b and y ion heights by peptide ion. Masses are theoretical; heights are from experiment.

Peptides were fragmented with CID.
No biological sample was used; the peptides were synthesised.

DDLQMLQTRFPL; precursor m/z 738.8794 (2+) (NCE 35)
• 229.155:26 "y_2"
• 231.061:1 "b_2"
• 344.145:3 "b_3"
• 376.223:22 "y_3"
• 381.219:1 "y_6²⁺"
• 472.204:3 "b_4"
• 503.281:1 "y_8²⁺"
• 532.324:13 "y_4"
• 551.271:10 "b_9²⁺"
• 567.310:5 "y_9²⁺"
• 603.244:11 "b_5"
• 623.852:5 "y_10²⁺"
• 624.806:13 "b_10²⁺"
• 633.372:20 "y_5"
• 673.332:31 "b_11²⁺"
• 716.328:21 "b_6"
• 761.430:16 "y_6"
• 844.387:9 "b_7"
• 874.515:10 "y_7"
• 945.435:8 "b_8"
• 1005.555:9 "y_8"
• 1101.536:39 "b_9"
• 1133.614:3 "y_9"
• 1246.698:1 "y_10"
• 1248.604:100 "b_10"
• 1345.657:1 "b_11"
• 1361.725:1 "y_11"

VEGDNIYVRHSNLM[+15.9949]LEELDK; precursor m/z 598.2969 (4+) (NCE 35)
• 188.116:1 "y_3²⁺"
• 229.118:89 "b_2"
• 262.140:4 "y_2"
• 286.140:5 "b_3"
• 317.158:1 "y_5²⁺"
• 373.700:6 "y_6²⁺"
• 375.224:11 "y_3"
• 395.200:1 "b_10³⁺"
• 401.167:8 "b_4"
• 424.211:3 "b_11³⁺"
• 447.218:18 "y_7²⁺"
• 462.225:14 "b_12³⁺"
• 499.920:34 "b_13³⁺"
• 500.921:11 "y_12³⁺"
• 503.760:79 "y_8²⁺"
• 504.266:79 "y_4"
• 515.210:8 "b_5"
• 523.767:9 "b_9²⁺"
• 533.943:21 "y_13³⁺"
• 548.931:100 "b_14³⁺"
• 560.781:97 "y_9²⁺"
• 586.626:51 "b_15³⁺"
• 592.296:26 "b_10²⁺"
• 604.297:1 "y_10²⁺"
• 625.993:7 "y_15³⁺"
• 628.294:9 "b_6"
• 629.640:20 "b_16³⁺"
• 633.309:31 "y_5"
• 635.812:18 "b_11²⁺"
• 664.007:72 "y_16³⁺"
• 672.827:19 "y_11²⁺"
• 692.834:30 "b_12²⁺"
• 702.349:21 "y_17³⁺"
• 710.349:15 "b_18³⁺"
• 746.393:53 "y_6"
• 748.692:8 "b_19³⁺"
• 749.376:32 "b_13²⁺"
• 750.877:15 "y_12²⁺"
• 791.357:40 "b_7"
• 800.412:30 "y_13²⁺"
• 822.894:16 "b_14²⁺"
• 879.436:4 "b_15²⁺"
• 881.943:57 "y_14²⁺"
• 890.425:1 "b_8"
• 893.428:21 "y_7"
• 938.485:2 "y_15²⁺"
• 943.957:9 "b_16²⁺"
• 995.507:4 "y_16²⁺"
• 1006.513:13 "y_8"
• 1008.478:23 "b_17²⁺"
• 1046.526:1 "b_9"
• 1065.020:1 "b_18²⁺"
• 1081.531:1 "y_18²⁺"
• 1120.555:3 "y_9"
• 1122.534:1 "b_19²⁺"
• 1207.588:3 "y_10"

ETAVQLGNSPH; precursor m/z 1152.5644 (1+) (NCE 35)
• 340.162:4 "y_3"
• 401.203:1 "b_4"
• 454.204:10 "y_4"
• 511.226:66 "y_5"
• 529.262:5 "b_5"
• 624.310:100 "y_6"
• 642.346:14 "b_6"
• 699.367:9 "b_7"
• 752.369:22 "y_7"
• 813.410:13 "b_8"
• 851.437:29 "y_8"
• 900.442:73 "b_9"
• 922.474:27 "y_9"
• 997.495:12 "b_10"
• 1023.522:20 "y_10"

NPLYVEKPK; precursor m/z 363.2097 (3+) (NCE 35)
• 147.113:2 "y_1"
• 186.634:1 "y_3²⁺"
• 212.103:4 "b_2"
• 244.166:2 "y_2"
• 251.155:2 "y_4²⁺"
• 300.689:5 "y_5²⁺"
• 325.187:100 "b_3"
• 372.261:3 "y_3"
• 382.221:33 "y_6²⁺"
• 422.732:1 "b_7²⁺"
• 438.763:38 "y_7²⁺"
• 471.258:4 "b_8²⁺"
• 487.289:81 "y_8²⁺"
• 488.250:74 "b_4"
• 501.303:6 "y_4"
• 587.319:1 "b_5"
• 600.372:2 "y_5"
• 716.361:1 "b_6"
• 763.435:2 "y_6"
• 844.456:1 "b_7"

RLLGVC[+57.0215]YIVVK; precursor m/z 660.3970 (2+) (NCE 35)
• 246.181:18 "y_2"
• 270.187:1 "b_5²⁺"
• 270.192:1 "b_2"
• 311.202:1 "y_5²⁺"
• 345.250:13 "y_3"
• 350.202:3 "b_6²⁺"
• 383.277:2 "b_3"
• 391.217:1 "y_6²⁺"
• 431.734:29 "b_7²⁺"
• 440.298:2 "b_4"
• 458.334:3 "y_4"
• 469.262:1 "y_8²⁺"
• 488.276:27 "b_8²⁺"
• 537.810:13 "b_9²⁺"
• 539.366:14 "b_5"
• 582.346:1 "y_10²⁺"
• 587.344:3 "b_10²⁺"
• 621.397:3 "y_5"
• 699.397:14 "b_6"
• 781.428:4 "y_6"
• 862.460:45 "b_7"
• 880.496:1 "y_7"
• 937.518:2 "y_8"
• 975.544:71 "b_8"
• 1050.602:2 "y_9"
• 1074.613:100 "b_9"
• 1163.686:4 "y_10"
• 1173.681:53 "b_10"

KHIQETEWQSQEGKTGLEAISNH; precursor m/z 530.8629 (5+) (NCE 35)
• 156.077:4 "y_1"
• 169.773:1 "b_4³⁺"
• 179.079:1 "y_3²⁺"
• 190.126:1 "b_3²⁺"
• 235.622:11 "y_4²⁺"
• 246.470:1 "b_6³⁺"
• 254.156:1 "b_4²⁺"
• 266.161:1 "b_2"
• 270.120:4 "y_2"
• 271.140:14 "y_5²⁺"
• 289.484:1 "b_7³⁺"
• 318.677:2 "b_5²⁺"
• 335.661:3 "y_6²⁺"
• 351.510:6 "b_8³⁺"
• 357.152:58 "y_3"
• 357.193:58 "y_10³⁺"
• 369.201:2 "b_6²⁺"
• 376.200:1 "y_11³⁺"
• 379.245:13 "b_3"
• 394.196:40 "b_9³⁺"
• 419.214:2 "y_12³⁺"
• 420.714:1 "y_8²⁺"
• 423.207:39 "b_10³⁺"
• 433.722:14 "b_7²⁺"
• 461.900:15 "y_13³⁺"
• 465.893:10 "b_11³⁺"
• 470.236:40 "y_4"
• 471.238:12 "y_9²⁺"
• 507.304:4 "b_4"
• 526.762:1 "b_8²⁺"
• 535.285:10 "y_10²⁺"
• 541.273:37 "y_5"
• 563.796:33 "y_11²⁺"
• 570.613:5 "b_14³⁺"
• 590.791:42 "b_9²⁺"
• 604.295:1 "b_15³⁺"
• 623.303:7 "b_16³⁺"
• 628.318:52 "y_12²⁺"
• 634.307:23 "b_10²⁺"
• 636.346:22 "b_5"
• 638.638:2 "y_17³⁺"
• 660.997:18 "b_17³⁺"
• 670.315:4 "y_6"
• 672.320:2 "y_18³⁺"
• 692.347:50 "y_13²⁺"
• 698.336:31 "b_11²⁺"
• 704.012:100 "b_18³⁺"
• 715.335:6 "y_19³⁺"
• 727.691:51 "b_19³⁺"
• 735.863:43 "y_14²⁺"
• 762.857:5 "b_12²⁺"
• 765.385:1 "b_20³⁺"
• 783.400:1 "y_7"
• 791.368:2 "b_13²⁺"
• 794.396:1 "b_21³⁺"
• 795.715:1 "y_21³⁺"
• 799.892:1 "y_15²⁺"
• 832.410:1 "b_22³⁺"
• 840.421:1 "y_8"
• 841.402:1 "y_22³⁺"
• 855.416:2 "b_14²⁺"
• 866.437:4 "b_7"
• 934.450:12 "b_16²⁺"
• 941.469:1 "y_9"
• 957.453:1 "y_17²⁺"
• 990.992:2 "b_17²⁺"
• 1007.977:1 "y_18²⁺"
• 1052.516:1 "b_8"
• 1055.514:3 "b_18²⁺"
• 1091.032:1 "b_19²⁺"
• 1126.585:1 "y_11"
• 1147.574:1 "b_20²⁺"
• 1180.575:1 "b_9"
• 1267.607:1 "b_10"

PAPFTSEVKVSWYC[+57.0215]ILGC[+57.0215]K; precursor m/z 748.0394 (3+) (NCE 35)
• 239.128:1 "y_4²⁺"
• 266.150:1 "b_3"
• 307.143:3 "y_2"
• 364.165:22 "y_3"
• 375.685:2 "y_6²⁺"
• 413.218:3 "b_4"
• 457.217:8 "y_7²⁺"
• 477.249:15 "y_4"
• 479.256:2 "b_9²⁺"
• 514.266:7 "b_5"
• 528.790:4 "b_10²⁺"
• 550.257:9 "y_8²⁺"
• 572.306:7 "b_11²⁺"
• 590.333:10 "y_5"
• 593.773:4 "y_9²⁺"
• 601.298:8 "b_6"
• 643.307:7 "y_10²⁺"
• 665.346:6 "b_12²⁺"
• 707.354:12 "y_11²⁺"
• 730.341:100 "b_7"
• 750.364:1 "y_6"
• 756.889:20 "y_12²⁺"
• 821.410:16 "y_13²⁺"
• 829.409:28 "b_8"
• 864.926:27 "y_14²⁺"
• 913.427:30 "y_7"
• 939.977:10 "b_16²⁺"
• 957.504:11 "b_9"
• 968.487:5 "b_17²⁺"
• 988.984:45 "y_16²⁺"
• 1056.572:8 "b_10"
• 1073.029:16 "y_18²⁺"
• 1099.506:14 "y_8"
• 1143.604:3 "b_11"
• 1186.538:17 "y_9"
• 1285.607:7 "y_10"
• 1329.684:1 "b_12"
• 1413.702:1 "y_11"
• 1492.747:1 "b_13"
• 1512.770:1 "y_12"

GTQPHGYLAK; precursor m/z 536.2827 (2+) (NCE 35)
• 159.076:1 "b_2"
• 218.150:3 "y_2"
• 261.127:1 "b_5²⁺"
• 276.163:1 "y_5²⁺"
• 287.135:3 "b_3"
• 331.234:3 "y_3"
• 344.692:5 "y_6²⁺"
• 384.188:2 "b_4"
• 393.219:11 "y_7²⁺"
• 427.711:1 "b_8²⁺"
• 457.248:8 "y_8²⁺"
• 463.230:1 "b_9²⁺"
• 494.297:5 "y_4"
• 507.772:3 "y_9²⁺"
• 521.247:10 "b_5"
• 551.319:14 "y_5"
• 578.268:2 "b_6"
• 688.378:7 "y_6"
• 741.331:3 "b_7"
• 785.430:100 "y_7"
• 854.416:7 "b_8"
• 913.489:3 "y_8"
• 925.453:10 "b_9"